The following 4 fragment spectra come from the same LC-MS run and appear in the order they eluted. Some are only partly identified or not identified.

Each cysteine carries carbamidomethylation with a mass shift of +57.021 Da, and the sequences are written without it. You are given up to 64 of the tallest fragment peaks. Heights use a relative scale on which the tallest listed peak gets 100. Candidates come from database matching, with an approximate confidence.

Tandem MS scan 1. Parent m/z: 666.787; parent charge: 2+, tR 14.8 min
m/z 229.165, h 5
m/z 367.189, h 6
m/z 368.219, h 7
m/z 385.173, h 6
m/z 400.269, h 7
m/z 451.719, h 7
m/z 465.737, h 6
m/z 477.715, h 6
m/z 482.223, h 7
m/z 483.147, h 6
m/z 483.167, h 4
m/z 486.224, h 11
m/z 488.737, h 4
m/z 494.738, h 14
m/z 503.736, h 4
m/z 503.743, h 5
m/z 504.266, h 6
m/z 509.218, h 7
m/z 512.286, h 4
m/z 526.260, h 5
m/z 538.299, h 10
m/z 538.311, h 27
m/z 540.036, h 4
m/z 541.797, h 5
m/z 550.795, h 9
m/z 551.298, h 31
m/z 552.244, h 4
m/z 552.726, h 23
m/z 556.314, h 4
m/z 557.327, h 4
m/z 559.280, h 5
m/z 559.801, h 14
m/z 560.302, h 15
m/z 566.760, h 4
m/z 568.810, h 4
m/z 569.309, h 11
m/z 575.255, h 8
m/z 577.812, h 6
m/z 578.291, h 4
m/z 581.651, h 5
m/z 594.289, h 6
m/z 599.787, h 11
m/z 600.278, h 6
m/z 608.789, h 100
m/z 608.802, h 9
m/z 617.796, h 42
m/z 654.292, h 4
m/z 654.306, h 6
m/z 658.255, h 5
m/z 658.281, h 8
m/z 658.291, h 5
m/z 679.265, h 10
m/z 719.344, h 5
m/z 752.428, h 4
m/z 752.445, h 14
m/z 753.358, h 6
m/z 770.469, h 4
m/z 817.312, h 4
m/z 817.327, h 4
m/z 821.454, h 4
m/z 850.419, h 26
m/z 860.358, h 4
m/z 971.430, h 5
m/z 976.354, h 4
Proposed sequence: LDSS[+79.9663]PVSS[+79.9663]PRK, probability 0.80; else LDSS[+79.9663]PVS[+79.9663]SPRK, probability 0.10; else LDS[+79.9663]SPVSS[+79.9663]PRK, probability 0.05
Same sequence; the site is what is uncertain.
Annotated peaks, assuming the first:
m/z 229.165, h 5, label unassigned
m/z 367.189, h 6, label unassigned
m/z 368.219, h 7, label unassigned
m/z 385.173, h 6, label b(4)-98
m/z 400.269, h 7, label y(3)
m/z 451.719, h 7, label unassigned
m/z 465.737, h 6, label unassigned
m/z 477.715, h 6, label unassigned
m/z 482.223, h 7, label b(5)-98
m/z 483.147, h 6, label b(4)
m/z 483.167, h 4, label unassigned
m/z 486.224, h 11, label unassigned
m/z 488.737, h 4, label unassigned
m/z 494.738, h 14, label unassigned
m/z 503.736, h 4, label unassigned
m/z 503.743, h 5, label y(9)-98^2
m/z 504.266, h 6, label unassigned
m/z 509.218, h 7, label y(8)^2
m/z 512.286, h 4, label unassigned
m/z 526.260, h 5, label unassigned
m/z 538.299, h 10, label unassigned
m/z 538.311, h 27, label unassigned
m/z 540.036, h 4, label unassigned
m/z 541.797, h 5, label unassigned
m/z 550.795, h 9, label unassigned
m/z 551.298, h 31, label unassigned
m/z 552.244, h 4, label unassigned
m/z 552.726, h 23, label y(9)^2
m/z 556.314, h 4, label y(5)-98
m/z 557.327, h 4, label unassigned
m/z 559.280, h 5, label unassigned
m/z 559.801, h 14, label unassigned
m/z 560.302, h 15, label unassigned
m/z 566.760, h 4, label unassigned
m/z 568.810, h 4, label unassigned
m/z 569.309, h 11, label unassigned
m/z 575.255, h 8, label unassigned
m/z 577.812, h 6, label unassigned
m/z 578.291, h 4, label unassigned
m/z 581.651, h 5, label unassigned
m/z 594.289, h 6, label unassigned
m/z 599.787, h 11, label unassigned
m/z 600.278, h 6, label unassigned
m/z 608.789, h 100, label unassigned
m/z 608.802, h 9, label unassigned
m/z 617.796, h 42, label precursor-98^2
m/z 654.292, h 4, label y(5)
m/z 654.306, h 6, label unassigned
m/z 658.255, h 5, label unassigned
m/z 658.281, h 8, label precursor-17^2
m/z 658.291, h 5, label unassigned
m/z 679.265, h 10, label b(6)
m/z 719.344, h 5, label unassigned
m/z 752.428, h 4, label unassigned
m/z 752.445, h 14, label y(7)-98
m/z 753.358, h 6, label y(6)
m/z 770.469, h 4, label unassigned
m/z 817.312, h 4, label unassigned
m/z 817.327, h 4, label unassigned
m/z 821.454, h 4, label unassigned
m/z 850.419, h 26, label y(7)
m/z 860.358, h 4, label unassigned
m/z 971.430, h 5, label unassigned
m/z 976.354, h 4, label unassigned

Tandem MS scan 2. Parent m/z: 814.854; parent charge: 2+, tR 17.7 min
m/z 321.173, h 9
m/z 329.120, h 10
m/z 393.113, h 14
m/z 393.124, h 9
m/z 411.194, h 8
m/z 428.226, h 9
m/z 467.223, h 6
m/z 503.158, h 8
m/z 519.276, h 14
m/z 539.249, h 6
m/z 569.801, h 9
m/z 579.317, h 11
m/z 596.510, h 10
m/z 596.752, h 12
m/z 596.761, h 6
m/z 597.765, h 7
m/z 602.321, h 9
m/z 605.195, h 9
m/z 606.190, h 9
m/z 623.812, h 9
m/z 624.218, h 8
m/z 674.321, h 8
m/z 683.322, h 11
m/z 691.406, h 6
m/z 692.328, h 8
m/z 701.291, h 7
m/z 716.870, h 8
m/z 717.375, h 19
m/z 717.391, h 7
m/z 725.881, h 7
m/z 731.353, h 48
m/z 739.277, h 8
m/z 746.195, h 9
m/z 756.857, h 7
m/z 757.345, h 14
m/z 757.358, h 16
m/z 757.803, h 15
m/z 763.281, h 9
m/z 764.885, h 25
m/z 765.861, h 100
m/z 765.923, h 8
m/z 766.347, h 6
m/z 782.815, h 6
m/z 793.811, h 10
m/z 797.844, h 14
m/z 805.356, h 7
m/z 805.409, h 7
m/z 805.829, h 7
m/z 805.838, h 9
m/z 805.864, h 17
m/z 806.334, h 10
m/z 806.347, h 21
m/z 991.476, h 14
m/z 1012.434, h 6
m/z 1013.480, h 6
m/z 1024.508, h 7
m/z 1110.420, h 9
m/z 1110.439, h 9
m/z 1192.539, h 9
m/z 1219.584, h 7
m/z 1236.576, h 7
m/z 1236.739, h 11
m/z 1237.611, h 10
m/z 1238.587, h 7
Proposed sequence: S[+79.9663]PQPDPVKT[+79.9663]PTSSK, probability 0.90
Monoisotopic mass: 1627.6896 Da
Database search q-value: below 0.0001
Annotated peaks:
m/z 321.173, h 9, label y(3)
m/z 329.120, h 10, label unassigned
m/z 393.113, h 14, label b(3)
m/z 393.124, h 9, label unassigned
m/z 411.194, h 8, label unassigned
m/z 428.226, h 9, label unassigned
m/z 467.223, h 6, label unassigned
m/z 503.158, h 8, label unassigned
m/z 519.276, h 14, label y(5)
m/z 539.249, h 6, label unassigned
m/z 569.801, h 9, label y(11)-98^2
m/z 579.317, h 11, label unassigned
m/z 596.510, h 10, label unassigned
m/z 596.752, h 12, label unassigned
m/z 596.761, h 6, label unassigned
m/z 597.765, h 7, label unassigned
m/z 602.321, h 9, label y(6)-98
m/z 605.195, h 9, label b(5)
m/z 606.190, h 9, label unassigned
m/z 623.812, h 9, label unassigned
m/z 624.218, h 8, label unassigned
m/z 674.321, h 8, label y(12)-17^2
m/z 683.322, h 11, label unassigned
m/z 691.406, h 6, label unassigned
m/z 692.328, h 8, label unassigned
m/z 701.291, h 7, label unassigned
m/z 716.870, h 8, label unassigned
m/z 717.375, h 19, label unassigned
m/z 717.391, h 7, label unassigned
m/z 725.881, h 7, label unassigned
m/z 731.353, h 48, label y(13)^2
m/z 739.277, h 8, label unassigned
m/z 746.195, h 9, label unassigned
m/z 756.857, h 7, label unassigned
m/z 757.345, h 14, label unassigned
m/z 757.358, h 16, label unassigned
m/z 757.803, h 15, label unassigned
m/z 763.281, h 9, label unassigned
m/z 764.885, h 25, label unassigned
m/z 765.861, h 100, label precursor-98^2
m/z 765.923, h 8, label unassigned
m/z 766.347, h 6, label unassigned
m/z 782.815, h 6, label unassigned
m/z 793.811, h 10, label unassigned
m/z 797.844, h 14, label unassigned
m/z 805.356, h 7, label unassigned
m/z 805.409, h 7, label unassigned
m/z 805.829, h 7, label unassigned
m/z 805.838, h 9, label precursor-18^2
m/z 805.864, h 17, label unassigned
m/z 806.334, h 10, label precursor-17^2
m/z 806.347, h 21, label unassigned
m/z 991.476, h 14, label unassigned
m/z 1012.434, h 6, label b(9)-98
m/z 1013.480, h 6, label unassigned
m/z 1024.508, h 7, label y(9)
m/z 1110.420, h 9, label b(9)
m/z 1110.439, h 9, label unassigned
m/z 1192.539, h 9, label unassigned
m/z 1219.584, h 7, label y(11)-17
m/z 1236.576, h 7, label y(11)
m/z 1236.739, h 11, label unassigned
m/z 1237.611, h 10, label unassigned
m/z 1238.587, h 7, label unassigned

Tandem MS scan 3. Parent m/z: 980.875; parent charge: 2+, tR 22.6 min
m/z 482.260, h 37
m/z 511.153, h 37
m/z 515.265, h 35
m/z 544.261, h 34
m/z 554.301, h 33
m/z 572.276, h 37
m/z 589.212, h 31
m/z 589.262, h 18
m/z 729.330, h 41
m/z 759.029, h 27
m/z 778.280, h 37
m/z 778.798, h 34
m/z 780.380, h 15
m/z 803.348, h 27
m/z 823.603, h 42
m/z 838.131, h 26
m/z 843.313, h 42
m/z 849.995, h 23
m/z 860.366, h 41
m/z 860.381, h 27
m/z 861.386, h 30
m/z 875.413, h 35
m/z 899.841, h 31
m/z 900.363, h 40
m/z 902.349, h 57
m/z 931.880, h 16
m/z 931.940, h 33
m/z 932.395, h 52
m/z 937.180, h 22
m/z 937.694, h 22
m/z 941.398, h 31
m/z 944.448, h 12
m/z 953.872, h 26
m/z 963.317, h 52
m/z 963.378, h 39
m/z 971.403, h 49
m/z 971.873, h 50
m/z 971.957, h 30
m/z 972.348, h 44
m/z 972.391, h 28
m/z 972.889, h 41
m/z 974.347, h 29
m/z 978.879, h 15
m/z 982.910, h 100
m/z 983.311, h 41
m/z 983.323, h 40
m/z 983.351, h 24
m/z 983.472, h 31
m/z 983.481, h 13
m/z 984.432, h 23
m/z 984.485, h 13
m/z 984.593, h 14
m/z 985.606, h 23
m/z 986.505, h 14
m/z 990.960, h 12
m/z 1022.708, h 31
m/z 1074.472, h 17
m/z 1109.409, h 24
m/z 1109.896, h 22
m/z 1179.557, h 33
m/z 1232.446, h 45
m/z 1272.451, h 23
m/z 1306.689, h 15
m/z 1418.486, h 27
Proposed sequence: YLEHGEY[+79.9663]EGNLY[+79.9663]GTR, probability 0.99
Monoisotopic mass: 1959.7441 Da
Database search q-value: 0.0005
Annotated peaks:
m/z 482.260, h 37, label unassigned
m/z 511.153, h 37, label unassigned
m/z 515.265, h 35, label unassigned
m/z 544.261, h 34, label unassigned
m/z 554.301, h 33, label unassigned
m/z 572.276, h 37, label unassigned
m/z 589.212, h 31, label unassigned
m/z 589.262, h 18, label unassigned
m/z 729.330, h 41, label b(6)
m/z 759.029, h 27, label unassigned
m/z 778.280, h 37, label y(12)^2
m/z 778.798, h 34, label unassigned
m/z 780.380, h 15, label unassigned
m/z 803.348, h 27, label y(6)
m/z 823.603, h 42, label unassigned
m/z 838.131, h 26, label unassigned
m/z 843.313, h 42, label b(13)^2
m/z 849.995, h 23, label unassigned
m/z 860.366, h 41, label y(7)
m/z 860.381, h 27, label unassigned
m/z 861.386, h 30, label unassigned
m/z 875.413, h 35, label unassigned
m/z 899.841, h 31, label unassigned
m/z 900.363, h 40, label unassigned
m/z 902.349, h 57, label unassigned
m/z 931.880, h 16, label precursor-98^2
m/z 931.940, h 33, label unassigned
m/z 932.395, h 52, label unassigned
m/z 937.180, h 22, label unassigned
m/z 937.694, h 22, label unassigned
m/z 941.398, h 31, label unassigned
m/z 944.448, h 12, label unassigned
m/z 953.872, h 26, label unassigned
m/z 963.317, h 52, label unassigned
m/z 963.378, h 39, label unassigned
m/z 971.403, h 49, label y(8)-18
m/z 971.873, h 50, label precursor-18^2
m/z 971.957, h 30, label unassigned
m/z 972.348, h 44, label b(7)
m/z 972.391, h 28, label y(8)-17
m/z 972.889, h 41, label unassigned
m/z 974.347, h 29, label unassigned
m/z 978.879, h 15, label unassigned
m/z 982.910, h 100, label unassigned
m/z 983.311, h 41, label unassigned
m/z 983.323, h 40, label unassigned
m/z 983.351, h 24, label unassigned
m/z 983.472, h 31, label unassigned
m/z 983.481, h 13, label unassigned
m/z 984.432, h 23, label unassigned
m/z 984.485, h 13, label unassigned
m/z 984.593, h 14, label unassigned
m/z 985.606, h 23, label unassigned
m/z 986.505, h 14, label unassigned
m/z 990.960, h 12, label unassigned
m/z 1022.708, h 31, label unassigned
m/z 1074.472, h 17, label unassigned
m/z 1109.409, h 24, label unassigned
m/z 1109.896, h 22, label unassigned
m/z 1179.557, h 33, label unassigned
m/z 1232.446, h 45, label y(9)
m/z 1272.451, h 23, label b(10)
m/z 1306.689, h 15, label unassigned
m/z 1418.486, h 27, label y(11)

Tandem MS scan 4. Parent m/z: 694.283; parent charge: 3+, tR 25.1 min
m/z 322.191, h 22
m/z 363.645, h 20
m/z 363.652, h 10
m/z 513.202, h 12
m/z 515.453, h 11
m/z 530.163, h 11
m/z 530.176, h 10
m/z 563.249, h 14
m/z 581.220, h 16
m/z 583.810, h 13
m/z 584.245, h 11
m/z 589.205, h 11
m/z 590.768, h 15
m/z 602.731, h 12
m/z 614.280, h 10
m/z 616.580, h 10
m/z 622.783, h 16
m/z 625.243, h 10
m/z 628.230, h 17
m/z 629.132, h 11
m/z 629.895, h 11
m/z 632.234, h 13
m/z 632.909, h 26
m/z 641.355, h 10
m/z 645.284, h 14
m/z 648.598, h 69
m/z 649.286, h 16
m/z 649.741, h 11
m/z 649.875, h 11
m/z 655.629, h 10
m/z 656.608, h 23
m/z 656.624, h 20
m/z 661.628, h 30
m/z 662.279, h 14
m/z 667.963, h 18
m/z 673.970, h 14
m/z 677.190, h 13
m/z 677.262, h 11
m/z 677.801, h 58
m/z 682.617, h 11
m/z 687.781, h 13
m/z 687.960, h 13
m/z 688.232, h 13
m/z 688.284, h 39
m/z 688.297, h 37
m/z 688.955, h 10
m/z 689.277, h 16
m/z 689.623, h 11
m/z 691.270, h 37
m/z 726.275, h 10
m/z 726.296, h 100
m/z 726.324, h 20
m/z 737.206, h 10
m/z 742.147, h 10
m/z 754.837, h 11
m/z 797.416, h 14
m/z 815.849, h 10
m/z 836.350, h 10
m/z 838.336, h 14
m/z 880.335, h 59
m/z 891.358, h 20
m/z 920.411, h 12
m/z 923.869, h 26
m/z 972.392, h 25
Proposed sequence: HPPDEDFRS[+79.9663]PQEEDFR, probability 0.90
Monoisotopic mass: 2079.8324 Da
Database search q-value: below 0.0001
Annotated peaks:
m/z 322.191, h 22, label y(2)
m/z 363.645, h 20, label unassigned
m/z 363.652, h 10, label unassigned
m/z 513.202, h 12, label unassigned
m/z 515.453, h 11, label unassigned
m/z 530.163, h 11, label unassigned
m/z 530.176, h 10, label unassigned
m/z 563.249, h 14, label unassigned
m/z 581.220, h 16, label b(9)^2
m/z 583.810, h 13, label unassigned
m/z 584.245, h 11, label unassigned
m/z 589.205, h 11, label unassigned
m/z 590.768, h 15, label unassigned
m/z 602.731, h 12, label unassigned
m/z 614.280, h 10, label unassigned
m/z 616.580, h 10, label unassigned
m/z 622.783, h 16, label unassigned
m/z 625.243, h 10, label unassigned
m/z 628.230, h 17, label unassigned
m/z 629.132, h 11, label unassigned
m/z 629.895, h 11, label unassigned
m/z 632.234, h 13, label unassigned
m/z 632.909, h 26, label unassigned
m/z 641.355, h 10, label unassigned
m/z 645.284, h 14, label unassigned
m/z 648.598, h 69, label y(15)^3
m/z 649.286, h 16, label unassigned
m/z 649.741, h 11, label unassigned
m/z 649.875, h 11, label unassigned
m/z 655.629, h 10, label unassigned
m/z 656.608, h 23, label unassigned
m/z 656.624, h 20, label unassigned
m/z 661.628, h 30, label precursor-98^3
m/z 662.279, h 14, label unassigned
m/z 667.963, h 18, label unassigned
m/z 673.970, h 14, label unassigned
m/z 677.190, h 13, label unassigned
m/z 677.262, h 11, label unassigned
m/z 677.801, h 58, label unassigned
m/z 682.617, h 11, label unassigned
m/z 687.781, h 13, label unassigned
m/z 687.960, h 13, label unassigned
m/z 688.232, h 13, label unassigned
m/z 688.284, h 39, label precursor-18^3
m/z 688.297, h 37, label unassigned
m/z 688.955, h 10, label unassigned
m/z 689.277, h 16, label unassigned
m/z 689.623, h 11, label unassigned
m/z 691.270, h 37, label b(6)
m/z 726.275, h 10, label unassigned
m/z 726.296, h 100, label unassigned
m/z 726.324, h 20, label unassigned
m/z 737.206, h 10, label unassigned
m/z 742.147, h 10, label unassigned
m/z 754.837, h 11, label unassigned
m/z 797.416, h 14, label unassigned
m/z 815.849, h 10, label unassigned
m/z 836.350, h 10, label unassigned
m/z 838.336, h 14, label b(7)
m/z 880.335, h 59, label b(14)^2
m/z 891.358, h 20, label unassigned
m/z 920.411, h 12, label y(7)
m/z 923.869, h 26, label y(14)^2
m/z 972.392, h 25, label y(15)^2

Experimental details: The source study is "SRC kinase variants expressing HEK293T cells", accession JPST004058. This one is from Homo sapiens. The sample: strain: HEK293T; material: cell lysate; extract: TiO2 phosphopeptide enrichment. Enzymatic digestion was performed using trypsin.